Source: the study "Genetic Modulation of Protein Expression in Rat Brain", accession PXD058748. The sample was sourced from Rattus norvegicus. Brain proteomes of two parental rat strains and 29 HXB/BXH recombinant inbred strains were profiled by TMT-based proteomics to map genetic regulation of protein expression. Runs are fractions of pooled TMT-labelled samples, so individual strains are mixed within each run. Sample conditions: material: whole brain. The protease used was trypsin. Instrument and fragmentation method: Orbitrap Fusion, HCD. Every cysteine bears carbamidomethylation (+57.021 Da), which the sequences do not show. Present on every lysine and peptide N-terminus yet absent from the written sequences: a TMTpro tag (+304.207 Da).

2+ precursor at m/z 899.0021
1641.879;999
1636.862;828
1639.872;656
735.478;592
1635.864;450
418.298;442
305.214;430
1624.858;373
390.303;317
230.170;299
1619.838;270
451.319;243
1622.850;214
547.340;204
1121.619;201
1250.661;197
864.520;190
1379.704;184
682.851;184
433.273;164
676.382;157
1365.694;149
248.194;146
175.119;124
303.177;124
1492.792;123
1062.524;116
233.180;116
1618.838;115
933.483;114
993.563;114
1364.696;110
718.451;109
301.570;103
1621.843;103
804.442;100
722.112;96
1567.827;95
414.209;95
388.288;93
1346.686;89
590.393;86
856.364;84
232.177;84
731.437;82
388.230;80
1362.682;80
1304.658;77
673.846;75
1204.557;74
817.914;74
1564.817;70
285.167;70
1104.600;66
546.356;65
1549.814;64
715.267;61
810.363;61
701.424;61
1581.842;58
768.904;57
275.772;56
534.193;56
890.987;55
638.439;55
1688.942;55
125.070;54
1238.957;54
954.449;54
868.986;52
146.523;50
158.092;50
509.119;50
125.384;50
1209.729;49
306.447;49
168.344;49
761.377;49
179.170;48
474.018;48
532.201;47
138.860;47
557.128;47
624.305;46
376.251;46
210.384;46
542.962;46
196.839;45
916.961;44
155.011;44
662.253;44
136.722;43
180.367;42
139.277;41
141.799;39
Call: IEEQEEQRK
Probability: 0.99
Other candidates: nothing close
Modified residues: only the fixed ones
Molecular formula: C64[13C]14H131N17[15N]4O26
Monoisotopic mass: 1795.9925 Da
Precursor mass error: -1.6 ppm
Matched intensity: 33%
Backbone bonds with an ion: 7 of 8
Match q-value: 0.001
Neutral mass: 1795.990 Da
Residues whose order the peaks leave open: Q7-R8
What each peak is: 305.214 (whole tag) | 390.303 (a1) | 414.209 (internal EQR) | 418.298 (b1) | 451.319 (y1) | 547.340 (b2) | 590.393 (y2-NH3) | 673.846 (b8^2+) | 676.382 (b3) | 718.451 (y3-NH3) | 735.478 (y3) | 804.442 (b4) | 864.520 (y4) | 933.483 (b5) | 993.563 (y5) | 1062.524 (b6) | 1104.600 (y6-NH3) | 1121.619 (y6) | 1250.661 (y7) | 1346.686 (b8) | 1362.682 (y8-NH3) | 1379.704 (y8)